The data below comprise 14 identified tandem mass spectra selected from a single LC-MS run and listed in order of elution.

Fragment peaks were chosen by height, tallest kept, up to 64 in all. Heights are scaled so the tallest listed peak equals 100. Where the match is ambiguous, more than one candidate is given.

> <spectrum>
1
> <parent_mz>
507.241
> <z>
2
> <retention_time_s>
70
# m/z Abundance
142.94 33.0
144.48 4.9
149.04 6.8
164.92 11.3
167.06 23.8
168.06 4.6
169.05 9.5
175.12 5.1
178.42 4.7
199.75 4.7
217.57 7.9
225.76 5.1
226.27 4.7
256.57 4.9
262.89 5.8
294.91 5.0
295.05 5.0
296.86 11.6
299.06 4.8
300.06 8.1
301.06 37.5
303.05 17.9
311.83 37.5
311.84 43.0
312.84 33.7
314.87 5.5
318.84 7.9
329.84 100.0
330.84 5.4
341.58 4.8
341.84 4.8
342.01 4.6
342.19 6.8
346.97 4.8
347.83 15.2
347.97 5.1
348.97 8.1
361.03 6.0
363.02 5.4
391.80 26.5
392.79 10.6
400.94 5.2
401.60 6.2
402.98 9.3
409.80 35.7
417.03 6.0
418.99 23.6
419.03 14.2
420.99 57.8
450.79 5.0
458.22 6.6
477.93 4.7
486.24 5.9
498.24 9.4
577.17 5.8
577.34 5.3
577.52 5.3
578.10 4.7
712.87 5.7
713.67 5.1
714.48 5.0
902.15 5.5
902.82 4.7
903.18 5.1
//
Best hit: QNADVHSSR, highly likely, 90%
Calculated monoisotopic mass: 1012.4686 Da; Share of listed intensity explained: 3%; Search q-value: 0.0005; Species: Phaffia rhodozyma; Measured neutral mass: 1012.467 Da
Peak labels: 175.12: y1, 486.24: y4, 498.24: prec-H2O++

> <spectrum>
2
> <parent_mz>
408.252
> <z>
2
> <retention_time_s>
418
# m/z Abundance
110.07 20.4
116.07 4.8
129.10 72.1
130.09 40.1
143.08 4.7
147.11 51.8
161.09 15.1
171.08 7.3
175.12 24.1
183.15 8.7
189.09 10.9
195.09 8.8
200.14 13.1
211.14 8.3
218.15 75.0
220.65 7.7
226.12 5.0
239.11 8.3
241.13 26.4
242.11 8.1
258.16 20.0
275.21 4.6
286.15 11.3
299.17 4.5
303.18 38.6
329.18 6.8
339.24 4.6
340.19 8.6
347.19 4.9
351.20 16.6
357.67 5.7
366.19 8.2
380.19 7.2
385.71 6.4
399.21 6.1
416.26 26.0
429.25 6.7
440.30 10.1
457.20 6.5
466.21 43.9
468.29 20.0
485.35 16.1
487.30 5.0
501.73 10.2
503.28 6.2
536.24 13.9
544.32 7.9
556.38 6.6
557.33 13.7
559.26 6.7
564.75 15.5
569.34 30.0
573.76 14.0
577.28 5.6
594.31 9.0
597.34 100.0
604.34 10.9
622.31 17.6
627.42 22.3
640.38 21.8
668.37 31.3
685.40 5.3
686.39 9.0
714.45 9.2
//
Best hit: TSAAPIKK, almost certain, 99%
Calculated monoisotopic mass: 814.4913 Da; Share of listed intensity explained: 25%; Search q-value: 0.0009; Species: Phaffia rhodozyma; Measured neutral mass: 814.489 Da
Peak labels: 147.11: y1, 275.21: y2, 485.35: y4, 556.38: y5, 627.42: y6, 714.45: y7, 189.09: b2, 129.10: y1-H2O, 130.09: y1-NH3, 171.08: b2-H2O, 242.11: b3-H2O, 161.09: a2

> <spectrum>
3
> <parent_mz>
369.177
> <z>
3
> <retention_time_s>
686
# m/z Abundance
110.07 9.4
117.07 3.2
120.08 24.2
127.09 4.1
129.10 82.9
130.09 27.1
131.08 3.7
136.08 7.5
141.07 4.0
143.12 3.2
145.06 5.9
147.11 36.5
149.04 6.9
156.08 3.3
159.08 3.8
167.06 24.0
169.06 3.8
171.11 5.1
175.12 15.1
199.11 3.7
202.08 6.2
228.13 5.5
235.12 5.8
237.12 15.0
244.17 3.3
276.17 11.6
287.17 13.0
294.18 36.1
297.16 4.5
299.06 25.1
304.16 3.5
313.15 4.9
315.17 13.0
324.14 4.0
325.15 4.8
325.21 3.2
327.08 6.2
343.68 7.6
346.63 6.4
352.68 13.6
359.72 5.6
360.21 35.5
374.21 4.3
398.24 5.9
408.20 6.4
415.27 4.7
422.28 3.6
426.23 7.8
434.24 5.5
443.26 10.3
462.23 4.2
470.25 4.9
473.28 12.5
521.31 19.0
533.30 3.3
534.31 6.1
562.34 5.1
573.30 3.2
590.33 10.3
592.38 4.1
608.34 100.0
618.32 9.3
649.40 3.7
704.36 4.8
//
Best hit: NSAEPHWHK, highly likely, 90%
Calculated monoisotopic mass: 1104.5101 Da; Share of listed intensity explained: 26%; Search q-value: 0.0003; Species: Phaffia rhodozyma; Measured neutral mass: 1104.509 Da
Peak labels: 147.11: y1, 470.25: y3, 304.16: y4++, 704.36: y5, 352.68: y5++, 202.08: b2, 129.10: y1-H2O, 130.09: y1-NH3, 408.20: y6-H2O++, 110.07: immonium H

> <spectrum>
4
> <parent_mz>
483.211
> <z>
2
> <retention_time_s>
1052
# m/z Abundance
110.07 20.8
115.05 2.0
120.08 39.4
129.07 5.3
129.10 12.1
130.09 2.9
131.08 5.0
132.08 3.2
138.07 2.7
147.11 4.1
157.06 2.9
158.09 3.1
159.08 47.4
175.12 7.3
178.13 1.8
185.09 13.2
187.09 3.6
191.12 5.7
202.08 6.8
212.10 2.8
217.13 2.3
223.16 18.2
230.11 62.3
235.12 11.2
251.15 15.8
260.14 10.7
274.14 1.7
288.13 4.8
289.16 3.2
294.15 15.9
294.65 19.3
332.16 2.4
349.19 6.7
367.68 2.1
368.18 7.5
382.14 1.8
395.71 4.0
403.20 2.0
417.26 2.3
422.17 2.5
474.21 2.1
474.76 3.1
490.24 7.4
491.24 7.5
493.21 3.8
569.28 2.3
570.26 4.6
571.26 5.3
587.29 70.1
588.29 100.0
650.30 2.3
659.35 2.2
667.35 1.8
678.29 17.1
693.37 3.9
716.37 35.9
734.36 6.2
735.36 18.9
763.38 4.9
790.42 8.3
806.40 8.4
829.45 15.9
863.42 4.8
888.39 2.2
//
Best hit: TWGQAC[Carbamidomethyl]DK, highly likely, 90%
Calculated monoisotopic mass: 964.4073 Da; Share of listed intensity explained: 8%; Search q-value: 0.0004; Species: Phaffia rhodozyma; Measured neutral mass: 964.407 Da
Peak labels: 147.11: y1, 422.17: y3, 493.21: y4, 678.29: y6, 288.13: b2, 129.10: y1-H2O, 130.09: y1-NH3, 260.14: a2
Looks chimeric with: HLGLQEGGR, 2+, precursor 483.76. Ions: 175.12: y1, 251.15: b2, 289.16: y3, 659.35: y6, 716.37: y7, 829.45: y8

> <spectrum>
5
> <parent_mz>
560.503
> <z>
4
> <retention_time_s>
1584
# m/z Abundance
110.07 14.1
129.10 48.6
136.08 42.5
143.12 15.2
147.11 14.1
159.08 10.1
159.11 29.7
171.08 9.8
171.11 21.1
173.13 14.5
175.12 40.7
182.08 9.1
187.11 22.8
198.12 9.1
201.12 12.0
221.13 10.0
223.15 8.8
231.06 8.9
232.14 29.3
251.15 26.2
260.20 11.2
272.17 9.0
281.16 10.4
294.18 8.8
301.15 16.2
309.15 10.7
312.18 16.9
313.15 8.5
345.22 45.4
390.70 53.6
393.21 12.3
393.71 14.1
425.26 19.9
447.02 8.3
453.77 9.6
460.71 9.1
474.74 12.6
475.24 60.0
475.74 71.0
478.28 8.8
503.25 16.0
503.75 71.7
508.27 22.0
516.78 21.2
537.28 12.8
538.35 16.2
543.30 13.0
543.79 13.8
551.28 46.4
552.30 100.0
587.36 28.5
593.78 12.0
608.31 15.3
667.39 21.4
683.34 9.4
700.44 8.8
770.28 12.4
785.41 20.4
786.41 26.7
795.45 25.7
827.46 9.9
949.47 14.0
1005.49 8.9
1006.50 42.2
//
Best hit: SVHHEGTTDDDDDDLK[GG]LGR, highly likely, 90%
Calculated monoisotopic mass: 2237.9785 Da; Share of listed intensity explained: 17%; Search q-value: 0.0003; Species: Phaffia rhodozyma; Measured neutral mass: 2237.983 Da
Peak labels: 175.12: y1, 232.14: y2, 345.22: y3, 587.36: y4, 294.18: y4++, 700.44: y5, 187.11: b2, 770.28: b14++, 159.11: a2, 110.07: immonium H

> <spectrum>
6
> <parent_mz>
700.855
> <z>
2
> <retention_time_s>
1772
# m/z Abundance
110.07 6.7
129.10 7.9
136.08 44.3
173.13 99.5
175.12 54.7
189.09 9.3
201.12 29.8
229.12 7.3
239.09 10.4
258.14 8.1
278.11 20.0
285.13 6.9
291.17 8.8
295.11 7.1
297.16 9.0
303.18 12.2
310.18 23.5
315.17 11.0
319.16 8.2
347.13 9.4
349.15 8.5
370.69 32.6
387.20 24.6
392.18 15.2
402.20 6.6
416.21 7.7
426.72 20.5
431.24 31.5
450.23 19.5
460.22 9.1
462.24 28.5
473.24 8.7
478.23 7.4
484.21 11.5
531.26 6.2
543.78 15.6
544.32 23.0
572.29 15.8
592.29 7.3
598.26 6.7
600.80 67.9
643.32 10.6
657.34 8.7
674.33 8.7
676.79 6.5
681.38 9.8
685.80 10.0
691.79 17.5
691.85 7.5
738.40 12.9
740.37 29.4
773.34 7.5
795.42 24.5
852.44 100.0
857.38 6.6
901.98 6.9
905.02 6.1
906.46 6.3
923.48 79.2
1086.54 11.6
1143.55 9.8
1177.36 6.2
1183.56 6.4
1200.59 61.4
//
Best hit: SIGGYAGGGHLQQR, almost certain, 99%
Calculated monoisotopic mass: 1399.6957 Da; Share of listed intensity explained: 74%; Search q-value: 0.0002; Species: Phaffia rhodozyma; Measured neutral mass: 1399.695 Da
Peak labels: 175.12: y1, 303.18: y2, 431.24: y3, 544.32: y4, 681.38: y5, 738.40: y6, 795.42: y7, 852.44: y8, 426.72: y8++, 923.48: y9, 462.24: y9++, 1086.54: y10, 543.78: y10++, 1143.55: y11, 572.29: y11++, 1200.59: y12, 600.80: y12++, 657.34: y13++, 201.12: b2, 258.14: b3, 315.17: b4, 478.23: b5, 857.38: b10, 906.46: y9-NH3, 1183.56: y12-NH3, 592.29: y12-NH3++, 297.16: b4-H2O, 460.22: b5-H2O, 531.26: b6-H2O, 173.13: a2, 450.23: a5, 691.85: prec-H2O++, 278.11: int GGY, 349.15: int GGYA, 110.07: immonium H, 136.08: immonium Y

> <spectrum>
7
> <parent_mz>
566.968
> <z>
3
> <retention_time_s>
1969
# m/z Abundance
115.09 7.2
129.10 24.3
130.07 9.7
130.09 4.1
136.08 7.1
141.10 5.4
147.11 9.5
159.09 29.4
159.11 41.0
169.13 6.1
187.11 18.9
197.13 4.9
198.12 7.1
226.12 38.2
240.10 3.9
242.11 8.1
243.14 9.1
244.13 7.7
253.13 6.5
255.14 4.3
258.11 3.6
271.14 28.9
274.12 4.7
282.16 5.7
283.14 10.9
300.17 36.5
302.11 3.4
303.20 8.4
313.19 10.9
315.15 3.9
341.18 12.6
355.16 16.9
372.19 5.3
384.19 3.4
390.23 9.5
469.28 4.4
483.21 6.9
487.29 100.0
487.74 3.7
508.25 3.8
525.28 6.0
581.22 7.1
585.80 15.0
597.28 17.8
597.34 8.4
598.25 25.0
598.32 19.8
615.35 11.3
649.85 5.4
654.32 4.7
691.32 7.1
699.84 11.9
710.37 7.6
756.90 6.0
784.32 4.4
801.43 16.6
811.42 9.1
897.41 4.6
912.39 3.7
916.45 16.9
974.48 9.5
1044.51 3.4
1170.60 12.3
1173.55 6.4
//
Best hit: SVVDKPVYTINNHGR, almost certain, 99%
Calculated monoisotopic mass: 1697.8849 Da; Share of listed intensity explained: 20%; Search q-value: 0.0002; Species: Phaffia rhodozyma; Measured neutral mass: 1697.882 Da
Peak labels: 597.28: y5, 710.37: y6, 811.42: y7, 974.48: y8, 487.74: y8++, 1170.60: y10, 585.80: y10++, 649.85: y11++, 756.90: y13++, 187.11: b2, 159.11: a2, 136.08: immonium Y

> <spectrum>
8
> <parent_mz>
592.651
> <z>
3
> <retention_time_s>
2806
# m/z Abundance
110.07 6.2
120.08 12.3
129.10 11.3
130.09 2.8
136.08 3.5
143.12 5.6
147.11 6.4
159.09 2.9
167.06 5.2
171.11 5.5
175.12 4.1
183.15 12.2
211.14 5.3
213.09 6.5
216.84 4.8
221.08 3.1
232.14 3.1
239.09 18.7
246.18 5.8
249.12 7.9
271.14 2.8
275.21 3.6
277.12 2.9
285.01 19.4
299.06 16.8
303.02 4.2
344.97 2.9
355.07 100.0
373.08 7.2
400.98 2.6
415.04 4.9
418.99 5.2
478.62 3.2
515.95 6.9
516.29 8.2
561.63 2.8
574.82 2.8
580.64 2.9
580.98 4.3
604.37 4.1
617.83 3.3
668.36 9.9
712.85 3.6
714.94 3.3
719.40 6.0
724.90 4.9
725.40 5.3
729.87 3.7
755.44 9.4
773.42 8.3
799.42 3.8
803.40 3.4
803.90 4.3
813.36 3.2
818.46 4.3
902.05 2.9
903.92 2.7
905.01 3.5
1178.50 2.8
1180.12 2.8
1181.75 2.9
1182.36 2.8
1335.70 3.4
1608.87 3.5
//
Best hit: [Acetyl]-STPITSSK[GG]VDDTIKK, highly likely, 90%
Calculated monoisotopic mass: 1774.9313 Da; Share of listed intensity explained: 21%; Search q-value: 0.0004; Species: Phaffia rhodozyma; Measured neutral mass: 1774.931 Da
Peak labels: 147.11: y1, 275.21: y2, 604.37: y5, 719.40: y6, 818.46: y7, 617.83: y10++, 1335.70: y11, 668.36: y11++, 724.90: y12++, 773.42: y13++, 515.95: y13+++, 129.10: y1-H2O, 130.09: y1-NH3, 213.09: b2-H2O, 516.29: y13+++ isotope, 725.40: y12++ isotope

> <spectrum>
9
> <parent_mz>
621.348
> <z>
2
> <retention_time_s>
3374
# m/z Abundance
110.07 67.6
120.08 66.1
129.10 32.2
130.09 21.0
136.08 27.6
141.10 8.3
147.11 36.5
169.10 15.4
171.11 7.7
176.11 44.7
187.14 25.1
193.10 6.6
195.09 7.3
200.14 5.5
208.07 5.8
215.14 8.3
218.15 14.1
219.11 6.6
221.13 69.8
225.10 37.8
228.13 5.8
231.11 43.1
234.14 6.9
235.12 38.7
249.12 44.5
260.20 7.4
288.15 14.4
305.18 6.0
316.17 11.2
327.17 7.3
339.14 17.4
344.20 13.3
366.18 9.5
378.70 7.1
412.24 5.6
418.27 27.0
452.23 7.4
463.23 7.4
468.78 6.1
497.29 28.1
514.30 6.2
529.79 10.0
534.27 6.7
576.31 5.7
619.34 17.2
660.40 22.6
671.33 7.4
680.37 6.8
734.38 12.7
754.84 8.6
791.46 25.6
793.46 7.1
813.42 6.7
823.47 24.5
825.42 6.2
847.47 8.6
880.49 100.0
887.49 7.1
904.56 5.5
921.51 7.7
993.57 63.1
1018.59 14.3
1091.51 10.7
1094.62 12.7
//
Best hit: FTLGYK[GG]SALK, almost certain, 99%
Calculated monoisotopic mass: 1240.6816 Da; Share of listed intensity explained: 57%; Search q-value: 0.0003; Species: Phaffia rhodozyma; Measured neutral mass: 1240.681 Da
Peak labels: 147.11: y1, 260.20: y2, 418.27: y4, 660.40: y5, 823.47: y6, 412.24: y6++, 880.49: y7, 993.57: y8, 497.29: y8++, 1094.62: y9, 249.12: b2, 129.10: y1-H2O, 130.09: y1-NH3, 231.11: b2-H2O, 344.20: b3-H2O, 221.13: a2, 171.11: int LG, 187.14: int TL-CO, 215.14: int TL, 463.23: int GYK[GG], 514.30: int K[GG]SAL, 576.31: int LGYK[GG], 120.08: immonium F, 136.08: immonium Y
Looks chimeric with: HPAFFAVYDGHGGSTVAK, 3+, precursor 620.97. Ions: 218.15: y2, 235.12: b2, 619.34: y7, 671.33: b6, 813.42: y9, 1091.51: y11

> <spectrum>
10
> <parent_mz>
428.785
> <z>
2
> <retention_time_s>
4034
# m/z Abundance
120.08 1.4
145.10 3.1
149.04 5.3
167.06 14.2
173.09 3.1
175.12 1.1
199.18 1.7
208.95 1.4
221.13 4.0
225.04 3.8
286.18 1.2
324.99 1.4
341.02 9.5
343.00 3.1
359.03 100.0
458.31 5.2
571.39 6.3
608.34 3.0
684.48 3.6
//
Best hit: TAIIAVLR, highly likely, 90%
Calculated monoisotopic mass: 855.5542 Da; Share of listed intensity explained: 14%; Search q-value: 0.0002; Species: Phaffia rhodozyma; Measured neutral mass: 855.555 Da
Peak labels: 175.12: y1, 458.31: y4, 571.39: y5, 684.48: y6, 173.09: b2, 286.18: b3, 145.10: a2

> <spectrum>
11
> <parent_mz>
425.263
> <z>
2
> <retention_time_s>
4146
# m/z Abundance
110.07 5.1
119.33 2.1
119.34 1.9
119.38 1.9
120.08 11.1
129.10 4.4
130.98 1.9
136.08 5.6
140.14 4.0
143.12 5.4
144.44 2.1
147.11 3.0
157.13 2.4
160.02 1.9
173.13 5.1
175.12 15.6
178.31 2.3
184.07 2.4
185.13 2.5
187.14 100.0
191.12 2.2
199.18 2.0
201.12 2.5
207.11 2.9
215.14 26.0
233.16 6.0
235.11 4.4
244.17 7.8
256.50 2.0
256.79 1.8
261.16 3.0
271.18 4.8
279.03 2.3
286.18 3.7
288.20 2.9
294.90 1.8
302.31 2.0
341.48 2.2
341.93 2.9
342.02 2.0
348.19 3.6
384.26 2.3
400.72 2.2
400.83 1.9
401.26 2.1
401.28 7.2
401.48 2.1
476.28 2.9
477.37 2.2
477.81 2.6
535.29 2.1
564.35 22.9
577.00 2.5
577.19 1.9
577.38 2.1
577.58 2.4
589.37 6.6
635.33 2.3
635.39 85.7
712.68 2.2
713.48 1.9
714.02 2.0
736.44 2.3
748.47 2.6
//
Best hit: TLAYLLR, almost certain, 99%
Calculated monoisotopic mass: 848.5120 Da; Share of listed intensity explained: 68%; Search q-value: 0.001; Measured neutral mass: 848.511 Da
Peak labels: 175.12: y1, 288.20: y2, 401.28: y3, 564.35: y4, 635.39: y5, 748.47: y6, 215.14: b2, 286.18: b3, 271.18: y2-NH3, 384.26: y3-NH3, 187.14: a2, 157.13: int LA-CO, 185.13: int LA, 207.11: int AY-CO, 235.11: int AY, 348.19: int LAY, 136.08: immonium Y

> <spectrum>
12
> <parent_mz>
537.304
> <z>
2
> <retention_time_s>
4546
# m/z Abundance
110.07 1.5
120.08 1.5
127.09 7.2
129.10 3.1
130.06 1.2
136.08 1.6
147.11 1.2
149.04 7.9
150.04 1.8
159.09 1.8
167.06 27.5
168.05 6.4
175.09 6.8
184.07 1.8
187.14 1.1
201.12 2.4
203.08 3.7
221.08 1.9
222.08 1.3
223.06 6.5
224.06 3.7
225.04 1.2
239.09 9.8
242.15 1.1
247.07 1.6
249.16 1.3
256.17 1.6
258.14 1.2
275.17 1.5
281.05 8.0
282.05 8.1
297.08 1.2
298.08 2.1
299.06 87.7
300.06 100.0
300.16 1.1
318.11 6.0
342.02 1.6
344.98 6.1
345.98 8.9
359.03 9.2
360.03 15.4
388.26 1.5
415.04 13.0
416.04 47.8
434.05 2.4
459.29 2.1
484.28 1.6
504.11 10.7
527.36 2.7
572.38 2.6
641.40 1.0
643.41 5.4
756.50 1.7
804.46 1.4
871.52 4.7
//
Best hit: AMDIALALQK, highly likely, 90%
Calculated monoisotopic mass: 1072.5951 Da; Share of listed intensity explained: 9%; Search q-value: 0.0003; Species: Phaffia rhodozyma; Measured neutral mass: 1072.593 Da
Peak labels: 147.11: y1, 275.17: y2, 388.26: y3, 459.29: y4, 572.38: y5, 643.41: y6, 756.50: y7, 871.52: y8, 203.08: b2, 318.11: b3, 129.10: y1-H2O, 258.14: y2-NH3, 175.09: a2

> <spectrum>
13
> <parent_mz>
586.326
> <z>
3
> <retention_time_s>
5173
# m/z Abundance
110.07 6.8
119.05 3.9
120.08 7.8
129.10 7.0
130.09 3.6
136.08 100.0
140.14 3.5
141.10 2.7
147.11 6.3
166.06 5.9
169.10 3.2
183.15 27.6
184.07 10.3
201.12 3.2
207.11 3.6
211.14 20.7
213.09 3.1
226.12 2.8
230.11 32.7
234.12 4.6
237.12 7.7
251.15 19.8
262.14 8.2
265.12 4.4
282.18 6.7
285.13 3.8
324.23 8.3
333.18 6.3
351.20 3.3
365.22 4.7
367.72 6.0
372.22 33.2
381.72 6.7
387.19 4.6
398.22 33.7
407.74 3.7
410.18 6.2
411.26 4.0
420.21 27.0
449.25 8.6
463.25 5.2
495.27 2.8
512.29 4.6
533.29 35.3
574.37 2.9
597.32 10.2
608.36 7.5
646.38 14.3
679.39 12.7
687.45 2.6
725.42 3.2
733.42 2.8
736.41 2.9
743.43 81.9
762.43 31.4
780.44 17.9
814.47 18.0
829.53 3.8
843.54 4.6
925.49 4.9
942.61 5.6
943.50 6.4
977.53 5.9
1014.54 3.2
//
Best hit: IHFPLATYAPILSADK, almost certain, 99%
Calculated monoisotopic mass: 1755.9560 Da; Share of listed intensity explained: 83%; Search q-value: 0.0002; Species: Phaffia rhodozyma; Measured neutral mass: 1755.956 Da
Peak labels: 147.11: y1, 262.14: y2, 333.18: y3, 420.21: y4, 533.29: y5, 646.38: y6, 743.43: y7, 372.22: y7++, 814.47: y8, 407.74: y8++, 977.53: y9, 251.15: b2, 398.22: b3, 495.27: b4, 608.36: b5, 679.39: b6, 780.44: b7, 943.50: b8, 1014.54: b9, 129.10: y1-H2O, 130.09: y1-NH3, 725.42: y7-H2O, 762.43: b7-H2O, 381.72: b7-H2O++, 925.49: b8-H2O, 463.25: b8-H2O++, 141.10: int AP-CO, 169.10: int AP, 183.15: int PL-CO, 201.12: int LS, 211.14: int PL, 237.12: int TY-CO, 265.12: int TY, 282.18: int PLA, 285.13: int HF, 324.23: int PIL, 387.19: int LSAD, 411.26: int PILS, 597.32: int PILSAD, 110.07: immonium H, 120.08: immonium F, 136.08: immonium Y

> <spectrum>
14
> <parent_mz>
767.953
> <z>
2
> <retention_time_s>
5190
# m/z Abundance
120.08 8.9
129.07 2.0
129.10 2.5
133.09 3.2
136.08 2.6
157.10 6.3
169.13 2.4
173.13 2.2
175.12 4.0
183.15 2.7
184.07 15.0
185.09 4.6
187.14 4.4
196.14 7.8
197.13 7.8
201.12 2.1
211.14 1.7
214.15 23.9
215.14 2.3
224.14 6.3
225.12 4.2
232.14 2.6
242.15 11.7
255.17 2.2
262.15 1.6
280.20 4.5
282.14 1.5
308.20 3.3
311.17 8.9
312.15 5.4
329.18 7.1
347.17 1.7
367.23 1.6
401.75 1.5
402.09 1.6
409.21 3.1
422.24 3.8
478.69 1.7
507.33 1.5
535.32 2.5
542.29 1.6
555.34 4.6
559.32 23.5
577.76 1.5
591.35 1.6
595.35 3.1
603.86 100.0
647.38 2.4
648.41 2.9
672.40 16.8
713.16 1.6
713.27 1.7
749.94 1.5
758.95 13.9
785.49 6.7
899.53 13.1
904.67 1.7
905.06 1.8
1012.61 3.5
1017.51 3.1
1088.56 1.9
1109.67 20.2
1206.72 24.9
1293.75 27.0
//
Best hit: QISPPINILPSLSR, almost certain, 99%
Calculated monoisotopic mass: 1533.8879 Da; Share of listed intensity explained: 80%; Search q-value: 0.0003; Species: Phaffia rhodozyma; Measured neutral mass: 1533.891 Da
Peak labels: 175.12: y1, 262.15: y2, 559.32: y5, 672.40: y6, 785.49: y7, 899.53: y8, 1012.61: y9, 1109.67: y10, 555.34: y10++, 1206.72: y11, 603.86: y11++, 1293.75: y12, 647.38: y12++, 242.15: b2, 329.18: b3, 542.29: y5-NH3, 595.35: y11-NH3++, 224.14: b2-H2O, 225.12: b2-NH3, 311.17: b3-H2O, 312.15: b3-NH3, 409.21: b4-NH3, 214.15: a2, 758.95: prec-H2O++, 157.10: int SP-CO, 173.13: int IS-CO, 183.15: int PI-CO, 185.09: int SP, 201.12: int IS, 211.14: int PI, 282.14: int SPP, 308.20: int PPI, 422.24: int PPIN, 535.32: int PPINI, 648.41: int PPINIL

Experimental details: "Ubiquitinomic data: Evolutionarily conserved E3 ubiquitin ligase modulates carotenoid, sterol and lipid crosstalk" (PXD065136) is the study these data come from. Organism(s): Phaffia rhodozyma. Experimental condition: strain: CBS 6938; material: cells; time: 12 h culture; extract: K-ε-GG ubiquitin remnant peptide enrichment. The proteins were cleaved with trypsin. MS instrument: Q Exactive HF-X | fragmentation: HCD.